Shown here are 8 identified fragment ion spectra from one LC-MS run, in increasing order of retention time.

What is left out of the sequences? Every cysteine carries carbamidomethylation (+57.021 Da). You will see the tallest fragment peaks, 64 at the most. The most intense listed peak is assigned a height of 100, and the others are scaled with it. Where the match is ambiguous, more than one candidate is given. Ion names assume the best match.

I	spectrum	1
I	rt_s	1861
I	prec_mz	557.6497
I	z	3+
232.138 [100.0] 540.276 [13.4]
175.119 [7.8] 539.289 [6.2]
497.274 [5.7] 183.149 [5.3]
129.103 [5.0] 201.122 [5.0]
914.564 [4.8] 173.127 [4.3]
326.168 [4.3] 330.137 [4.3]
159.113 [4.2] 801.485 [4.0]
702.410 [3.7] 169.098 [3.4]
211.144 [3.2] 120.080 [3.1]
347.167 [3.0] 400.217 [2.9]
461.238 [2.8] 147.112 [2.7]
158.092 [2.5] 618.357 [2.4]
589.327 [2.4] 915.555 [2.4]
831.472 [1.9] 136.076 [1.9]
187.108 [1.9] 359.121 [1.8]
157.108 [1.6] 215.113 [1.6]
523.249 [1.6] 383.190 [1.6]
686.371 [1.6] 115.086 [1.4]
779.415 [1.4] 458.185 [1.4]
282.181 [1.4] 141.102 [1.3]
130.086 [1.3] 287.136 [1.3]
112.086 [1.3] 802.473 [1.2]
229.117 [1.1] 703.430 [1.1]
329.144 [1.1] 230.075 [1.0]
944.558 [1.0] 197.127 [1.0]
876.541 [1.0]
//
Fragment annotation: y1-H2O 129.103 | y1-NH3 130.086 | y1 147.112 | a2 173.127 | b2 201.122 | b3-H2O 282.181 | y4 461.238 | y5 589.327 | y12²⁺ 686.371 | y6 702.410 | y14²⁺ 779.415 | y7 801.485 | y8 914.564
Top hit: ISVEDNVLVIKGEQK, fairly confident

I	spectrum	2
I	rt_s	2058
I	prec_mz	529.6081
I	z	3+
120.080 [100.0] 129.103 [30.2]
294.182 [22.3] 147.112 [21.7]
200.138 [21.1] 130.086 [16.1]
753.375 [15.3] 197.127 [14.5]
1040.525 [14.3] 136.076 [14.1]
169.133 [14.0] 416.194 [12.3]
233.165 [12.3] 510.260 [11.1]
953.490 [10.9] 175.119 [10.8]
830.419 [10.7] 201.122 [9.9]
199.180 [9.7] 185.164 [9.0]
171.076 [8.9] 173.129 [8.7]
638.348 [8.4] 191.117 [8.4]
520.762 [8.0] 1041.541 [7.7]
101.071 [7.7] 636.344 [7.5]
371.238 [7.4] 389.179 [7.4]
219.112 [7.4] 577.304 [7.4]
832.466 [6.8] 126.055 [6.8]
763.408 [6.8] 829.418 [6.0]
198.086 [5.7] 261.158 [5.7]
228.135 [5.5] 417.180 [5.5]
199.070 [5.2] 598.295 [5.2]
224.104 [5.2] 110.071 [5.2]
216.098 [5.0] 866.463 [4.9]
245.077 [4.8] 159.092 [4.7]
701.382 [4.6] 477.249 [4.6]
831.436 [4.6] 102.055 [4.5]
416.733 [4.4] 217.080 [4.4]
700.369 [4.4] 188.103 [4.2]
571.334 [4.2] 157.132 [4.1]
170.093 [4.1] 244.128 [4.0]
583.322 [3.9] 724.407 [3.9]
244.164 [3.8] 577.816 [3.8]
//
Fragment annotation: a1 101.071 | E immonium 102.055 | F immonium 120.080 | y1-H2O 129.103 | y1-NH3 130.086 | y1 147.112 | internal LS-CO 173.129 | a2 188.103 | internal AF-CO 191.117 | b2-H2O 198.086 | b2-NH3 199.070 | internal LS 201.122 | b2 216.098 | internal SE 217.080 | internal AF 219.112 | internal FL-CO 233.165 | internal DK 244.128 | internal FL 261.158 | y2 294.182 | b4-H2O 416.194 | b4-NH3 417.180 | y8²⁺ 477.249 | y4 510.260 | y9²⁺ 520.762 | y10²⁺ 577.304 | y5 638.348 | y6 753.375 | y7 866.463 | y8 953.490 | y9 1040.525
Top hit: QSAFLSSLDKSEFK, confident

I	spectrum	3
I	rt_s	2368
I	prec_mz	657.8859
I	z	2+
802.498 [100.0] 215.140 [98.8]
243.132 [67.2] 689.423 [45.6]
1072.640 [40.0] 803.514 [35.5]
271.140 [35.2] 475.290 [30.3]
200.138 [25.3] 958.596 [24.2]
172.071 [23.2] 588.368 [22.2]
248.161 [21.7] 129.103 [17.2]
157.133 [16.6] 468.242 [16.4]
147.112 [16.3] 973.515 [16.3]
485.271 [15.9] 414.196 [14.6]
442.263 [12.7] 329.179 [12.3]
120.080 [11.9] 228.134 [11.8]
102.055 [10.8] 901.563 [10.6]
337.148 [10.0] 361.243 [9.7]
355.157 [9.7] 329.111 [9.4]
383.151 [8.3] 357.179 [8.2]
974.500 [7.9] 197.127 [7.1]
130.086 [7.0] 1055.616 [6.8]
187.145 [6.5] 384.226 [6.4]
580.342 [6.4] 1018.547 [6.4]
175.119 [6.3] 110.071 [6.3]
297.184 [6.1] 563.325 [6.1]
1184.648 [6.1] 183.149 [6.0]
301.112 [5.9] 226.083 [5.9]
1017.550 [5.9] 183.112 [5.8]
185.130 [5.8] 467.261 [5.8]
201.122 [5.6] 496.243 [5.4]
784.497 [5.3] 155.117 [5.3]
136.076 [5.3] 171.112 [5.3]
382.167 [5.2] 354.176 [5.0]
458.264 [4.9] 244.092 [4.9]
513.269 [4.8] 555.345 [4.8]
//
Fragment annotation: E immonium 102.055 | y1-H2O 129.103 | y1-NH3 130.086 | y1 147.112 | internal NG 172.071 | internal IN-CO 200.138 | a2 215.140 | internal EN-H2O 226.083 | internal IN 228.134 | b2 243.132 | internal EN 244.092 | y2 248.161 | internal NGV 271.140 | internal ENG 301.112 | a3 329.179 | b3 357.179 | y3 361.243 | internal NGVL 384.226 | b4 414.196 | internal LTIN 442.263 | y4-NH3 458.264 | y4 475.290 | a5 485.271 | b5-NH3 496.243 | b5 513.269 | y5 588.368 | y6 689.423 | y7-H2O 784.497 | y7 802.498 | y8 901.563 | y9 958.596 | y10-NH3 1055.616 | y10 1072.640 | y11-NH3 1184.648
Top hit: LENGVLTINLTK, confident

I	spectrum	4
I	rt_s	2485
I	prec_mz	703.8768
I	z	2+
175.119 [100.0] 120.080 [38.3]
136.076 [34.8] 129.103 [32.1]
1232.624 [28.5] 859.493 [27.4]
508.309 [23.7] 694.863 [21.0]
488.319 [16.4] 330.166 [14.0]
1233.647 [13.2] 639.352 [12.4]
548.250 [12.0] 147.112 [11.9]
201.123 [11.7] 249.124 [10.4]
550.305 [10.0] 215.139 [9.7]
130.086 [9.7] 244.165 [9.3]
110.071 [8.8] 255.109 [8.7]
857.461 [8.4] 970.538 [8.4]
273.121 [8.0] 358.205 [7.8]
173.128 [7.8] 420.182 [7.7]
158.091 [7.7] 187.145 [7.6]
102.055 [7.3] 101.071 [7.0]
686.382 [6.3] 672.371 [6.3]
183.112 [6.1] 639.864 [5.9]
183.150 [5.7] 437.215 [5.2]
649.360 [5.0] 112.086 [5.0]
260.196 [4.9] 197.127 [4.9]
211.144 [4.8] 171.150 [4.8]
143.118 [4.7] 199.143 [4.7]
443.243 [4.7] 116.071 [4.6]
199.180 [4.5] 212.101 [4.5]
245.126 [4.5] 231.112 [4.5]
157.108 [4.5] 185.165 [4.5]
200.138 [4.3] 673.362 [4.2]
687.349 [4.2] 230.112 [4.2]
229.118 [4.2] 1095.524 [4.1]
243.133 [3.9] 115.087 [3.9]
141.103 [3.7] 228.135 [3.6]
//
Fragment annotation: a1 102.055 | R-NH3 immonium 112.086 | F immonium 120.080 | y1-H2O 157.108 | y1-NH3 158.091 | y1 175.119 | internal PL-CO 183.150 | internal PL 211.144 | a2 249.124 | y2-NH3 273.121 | y3-NH3 420.182 | y3 437.215 | y8²⁺ 508.309 | b4 548.250 | y4 550.305 | y10²⁺ 639.352 | y5 649.360 | prec-H2O²⁺ 694.863 | b7 857.461 | y7 859.493 | b8 970.538 | b10 1232.624
Top hit: EFDRPLVIFDR, confident

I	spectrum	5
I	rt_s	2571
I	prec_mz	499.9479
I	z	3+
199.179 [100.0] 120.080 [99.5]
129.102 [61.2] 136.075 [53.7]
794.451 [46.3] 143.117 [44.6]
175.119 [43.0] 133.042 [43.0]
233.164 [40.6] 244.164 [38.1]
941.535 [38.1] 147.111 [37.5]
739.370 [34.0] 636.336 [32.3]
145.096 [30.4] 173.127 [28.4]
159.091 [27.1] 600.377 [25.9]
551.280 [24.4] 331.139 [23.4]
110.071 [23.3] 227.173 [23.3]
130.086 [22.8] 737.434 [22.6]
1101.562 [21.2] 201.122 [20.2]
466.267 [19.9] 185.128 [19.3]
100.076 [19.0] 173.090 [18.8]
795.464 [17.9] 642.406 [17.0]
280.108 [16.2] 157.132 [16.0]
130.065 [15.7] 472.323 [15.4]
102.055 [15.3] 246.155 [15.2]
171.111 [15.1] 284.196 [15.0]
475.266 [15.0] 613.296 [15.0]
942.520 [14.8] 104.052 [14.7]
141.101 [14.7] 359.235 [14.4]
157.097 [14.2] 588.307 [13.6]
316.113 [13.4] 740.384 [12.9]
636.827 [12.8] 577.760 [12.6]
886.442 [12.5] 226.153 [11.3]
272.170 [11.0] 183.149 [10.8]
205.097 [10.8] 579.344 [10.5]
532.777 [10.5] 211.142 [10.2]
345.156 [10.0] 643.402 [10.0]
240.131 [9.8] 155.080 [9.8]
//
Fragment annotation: H immonium 110.071 | F immonium 120.080 | C(cam) immonium 133.042 | y1 175.119 | a2 199.179 | b2 227.173 | y2 246.155 | b3 284.196 | internal GIC 331.139 | y3 359.235 | y4 472.323 | y9²⁺ 551.280 | y5 600.377 | y11²⁺ 636.336 | y6 737.434 | y7 794.451 | y8 941.535 | y9 1101.562
Top hit: ILGICFGHQIIAR, confident

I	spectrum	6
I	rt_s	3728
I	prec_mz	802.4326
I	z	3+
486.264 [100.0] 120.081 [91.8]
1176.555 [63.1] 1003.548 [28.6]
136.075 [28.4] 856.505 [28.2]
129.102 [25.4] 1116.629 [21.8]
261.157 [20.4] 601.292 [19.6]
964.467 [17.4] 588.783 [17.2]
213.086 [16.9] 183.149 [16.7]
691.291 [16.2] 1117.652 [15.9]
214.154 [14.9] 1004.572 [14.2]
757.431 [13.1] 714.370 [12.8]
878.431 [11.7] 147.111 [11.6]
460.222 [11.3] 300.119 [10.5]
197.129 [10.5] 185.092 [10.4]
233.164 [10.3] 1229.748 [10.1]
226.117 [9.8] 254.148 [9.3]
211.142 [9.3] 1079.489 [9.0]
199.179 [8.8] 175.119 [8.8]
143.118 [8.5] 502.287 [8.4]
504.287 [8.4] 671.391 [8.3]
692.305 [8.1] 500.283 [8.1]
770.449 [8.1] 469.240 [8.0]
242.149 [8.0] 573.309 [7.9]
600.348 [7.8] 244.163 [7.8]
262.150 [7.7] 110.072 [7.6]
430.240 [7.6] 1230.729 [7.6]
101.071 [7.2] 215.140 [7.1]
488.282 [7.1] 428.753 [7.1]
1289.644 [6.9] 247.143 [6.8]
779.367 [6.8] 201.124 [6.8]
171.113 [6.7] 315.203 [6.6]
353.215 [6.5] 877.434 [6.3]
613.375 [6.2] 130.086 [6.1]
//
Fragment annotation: Q immonium 101.071 | F immonium 120.081 | y1-H2O 129.102 | y1-NH3 130.086 | Y immonium 136.075 | y1 147.111 | internal LP-CO 183.149 | internal PD-CO 185.092 | internal LP 211.142 | internal PD 213.086 | internal PQ 226.117 | internal VF 247.143 | internal PGV 254.148 | y2 261.157 | internal PDS 300.119 | b8²⁺ 428.753 | y4-NH3 469.240 | y4 486.264 | b9²⁺ 502.287 | b4 504.287 | y10²⁺ 588.783 | y5 601.292 | internal PGVVFI 613.375 | internal PDSYID 691.291 | y6 714.370 | b7 757.431 | b8 856.505 | y7 877.434 | y8 964.467 | b9 1003.548 | y9 1079.489 | b10 1116.629 | y10 1176.555 | b11 1229.748 | y11 1289.644
Top hit: FKDLPGVVFILPDSYIDPQNK, confident

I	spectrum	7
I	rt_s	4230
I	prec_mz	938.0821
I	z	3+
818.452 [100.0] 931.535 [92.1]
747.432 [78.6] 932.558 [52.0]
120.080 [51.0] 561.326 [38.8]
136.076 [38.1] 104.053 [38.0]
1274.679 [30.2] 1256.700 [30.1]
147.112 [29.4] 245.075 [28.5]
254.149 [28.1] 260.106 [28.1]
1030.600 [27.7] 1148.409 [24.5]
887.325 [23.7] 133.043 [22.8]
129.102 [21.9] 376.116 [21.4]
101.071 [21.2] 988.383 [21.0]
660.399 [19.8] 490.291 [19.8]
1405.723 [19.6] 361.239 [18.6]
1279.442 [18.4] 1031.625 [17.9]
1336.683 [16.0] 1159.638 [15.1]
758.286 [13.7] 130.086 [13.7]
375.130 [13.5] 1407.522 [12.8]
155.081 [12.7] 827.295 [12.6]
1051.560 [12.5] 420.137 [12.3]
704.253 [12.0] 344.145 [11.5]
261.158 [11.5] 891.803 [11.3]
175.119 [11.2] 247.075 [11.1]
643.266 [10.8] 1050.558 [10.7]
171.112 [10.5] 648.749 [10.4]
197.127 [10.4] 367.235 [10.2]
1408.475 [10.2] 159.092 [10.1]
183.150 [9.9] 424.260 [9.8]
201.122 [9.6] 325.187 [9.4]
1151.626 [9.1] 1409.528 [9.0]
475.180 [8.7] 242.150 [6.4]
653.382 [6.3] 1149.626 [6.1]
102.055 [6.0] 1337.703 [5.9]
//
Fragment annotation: Q immonium 101.071 | E immonium 102.055 | M immonium 104.053 | F immonium 120.080 | y1-H2O 129.102 | y1-NH3 130.086 | C(cam) immonium 133.043 | y1 147.112 | W immonium 159.092 | internal VA 171.112 | internal DE 245.075 | internal MD 247.075 | internal MQ 260.106 | internal DEV 344.145 | y3 361.239 | internal QMD 375.130 | internal MDE 376.116 | internal CMQ 420.137 | internal MDEV 475.180 | y4 490.291 | y5 561.326 | b5 643.266 | y6 660.399 | b11²⁺ 704.253 | y7 747.432 | b6 758.286 | y8 818.452 | b13²⁺ 827.295 | b7 887.325 | b14²⁺ 891.803 | y9 931.535 | b8 988.383 | y10 1030.600 | b9 1148.409 | y11 1159.638 | y12 1274.679 | b10 1279.442 | y13 1405.723 | b11 1407.522
Top hit: FGHDWDETCMQMDEVLASVAETIK, confident

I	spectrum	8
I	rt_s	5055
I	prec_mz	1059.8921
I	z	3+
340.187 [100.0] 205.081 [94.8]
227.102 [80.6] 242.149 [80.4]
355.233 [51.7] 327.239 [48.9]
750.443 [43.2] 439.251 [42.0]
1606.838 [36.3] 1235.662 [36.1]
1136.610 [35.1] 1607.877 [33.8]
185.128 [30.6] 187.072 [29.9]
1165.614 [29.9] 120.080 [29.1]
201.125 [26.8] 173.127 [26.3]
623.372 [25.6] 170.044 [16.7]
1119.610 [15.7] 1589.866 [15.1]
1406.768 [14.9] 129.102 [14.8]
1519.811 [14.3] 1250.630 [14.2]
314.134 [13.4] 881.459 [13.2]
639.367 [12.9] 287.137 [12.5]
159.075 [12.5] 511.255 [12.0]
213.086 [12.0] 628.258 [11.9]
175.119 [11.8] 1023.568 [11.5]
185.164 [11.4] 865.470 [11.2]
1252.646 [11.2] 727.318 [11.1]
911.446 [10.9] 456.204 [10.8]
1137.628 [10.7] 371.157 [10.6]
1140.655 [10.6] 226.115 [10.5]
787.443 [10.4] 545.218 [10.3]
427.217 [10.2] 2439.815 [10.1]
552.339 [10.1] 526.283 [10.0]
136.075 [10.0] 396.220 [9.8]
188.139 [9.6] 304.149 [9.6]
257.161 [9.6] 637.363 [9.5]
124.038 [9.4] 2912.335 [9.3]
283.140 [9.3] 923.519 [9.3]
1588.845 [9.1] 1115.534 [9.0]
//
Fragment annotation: b2 185.128 | y2-H2O 187.072 | y2 205.081 | b3 242.149 | internal PNA 283.140 | y3 304.149 | internal SPE 314.134 | a4 327.239 | internal PEL 340.187 | b4 355.233 | internal LPNA 396.220 | internal LSPE 427.217 | internal PELV 439.251 | internal PELVL 552.339 | internal PELVLA 623.372 | b7 637.363 | b8 750.443 | b9 865.470 | y12-H2O 1115.534 | b12-NH3 1119.610 | b12 1136.610 | b15 1406.768 | b17-H2O 1588.845 | b17-NH3 1589.866
Top hit: ALGLPNAIDGTLVGNLSPELVLAAADSAETVDA, fairly confident

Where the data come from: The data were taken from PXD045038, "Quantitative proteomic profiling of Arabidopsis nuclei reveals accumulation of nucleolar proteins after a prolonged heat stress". The sample was prepared from Arabidopsis thaliana. Recorded for this sample: strain: Col-0; material: seedling nuclei; time: 15-day-old seedlings; medium: MS medium with 1% sucrose; extract: nuclear protein extract. Enzyme used for proteolysis: trypsin. Analysis was carried out on Q Exactive Plus.